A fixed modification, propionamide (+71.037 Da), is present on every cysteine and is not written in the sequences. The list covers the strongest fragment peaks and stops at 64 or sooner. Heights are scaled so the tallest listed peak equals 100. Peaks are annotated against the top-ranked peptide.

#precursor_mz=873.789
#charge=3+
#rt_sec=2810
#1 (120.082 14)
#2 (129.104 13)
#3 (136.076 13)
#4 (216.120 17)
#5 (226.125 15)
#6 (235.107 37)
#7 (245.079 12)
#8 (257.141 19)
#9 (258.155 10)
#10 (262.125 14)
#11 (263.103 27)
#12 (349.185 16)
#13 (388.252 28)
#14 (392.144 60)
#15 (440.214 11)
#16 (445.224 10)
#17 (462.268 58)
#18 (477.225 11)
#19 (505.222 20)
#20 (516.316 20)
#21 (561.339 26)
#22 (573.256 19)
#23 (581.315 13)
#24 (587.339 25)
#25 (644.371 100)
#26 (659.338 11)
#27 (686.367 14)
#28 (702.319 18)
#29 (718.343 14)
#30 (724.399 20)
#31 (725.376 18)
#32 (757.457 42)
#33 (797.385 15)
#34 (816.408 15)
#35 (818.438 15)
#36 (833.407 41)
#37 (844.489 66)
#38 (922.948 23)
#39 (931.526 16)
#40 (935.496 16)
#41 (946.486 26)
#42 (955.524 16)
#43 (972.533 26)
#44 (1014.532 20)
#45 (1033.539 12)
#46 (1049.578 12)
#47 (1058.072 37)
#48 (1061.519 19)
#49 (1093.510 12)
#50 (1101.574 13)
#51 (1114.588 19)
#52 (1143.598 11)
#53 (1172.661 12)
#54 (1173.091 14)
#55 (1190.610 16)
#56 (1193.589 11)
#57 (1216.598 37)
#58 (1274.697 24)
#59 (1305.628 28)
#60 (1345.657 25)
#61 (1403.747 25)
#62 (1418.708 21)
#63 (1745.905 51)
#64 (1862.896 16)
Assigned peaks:
- 388.252: y(3)
- 516.316: y(4)
- 644.371: y(6)
- 757.457: y(7)
- 844.489: y(8)
- 972.533: y(9)
- 1101.574: y(10)
- 1216.598: y(11)
- 1345.657: y(12)
- 1014.532: y(18)++
- 1058.072: y(19)++
- 1114.588: y(20)++
- 263.103: b(2)
- 392.144: b(3)
- 505.222: b(4)
- 833.407: b(7)
- 946.486: b(8)
- 1033.539: b(9)
- 581.315: b(10)++
- 1274.697: b(11)
- 1403.747: b(12)
- 1862.896: b(16)
- 1173.091: b(21)++
- 955.524: y(9)-NH3
- 702.319: b(6)-H2O
- 1143.598: b(10)-H2O
- 922.948: b(16)-H2O++
- 235.107: a(2)
- 120.082: immonium F
Interpretation: DFEISQLLSKIEDEQSLGAQLQK
Estimated probability: 99%
Chemical formula: C114H187N29O41; Theoretical neutral mass: 2618.3439 Da; Share of listed intensity explained: 57%; Cleavages seen: 18 of 22; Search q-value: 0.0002

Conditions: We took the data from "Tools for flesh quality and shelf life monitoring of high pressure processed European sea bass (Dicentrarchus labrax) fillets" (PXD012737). The biological material was derived from Dicentrarchus labrax. Myofibrillar (Tris/DTT/SDS) or sarcoplasmic (Tris) muscle extracts, acrylamide alkylation, short-GeLC in-gel trypsin digestion, C18 cleanup; nanoLC ChromXP C18 45 min gradient, TripleTOF 5600, IDA library of pooled mixture then SWATH per pool. The sample: run type: pooled QC. Digested with trypsin. Run on TripleTOF 5600.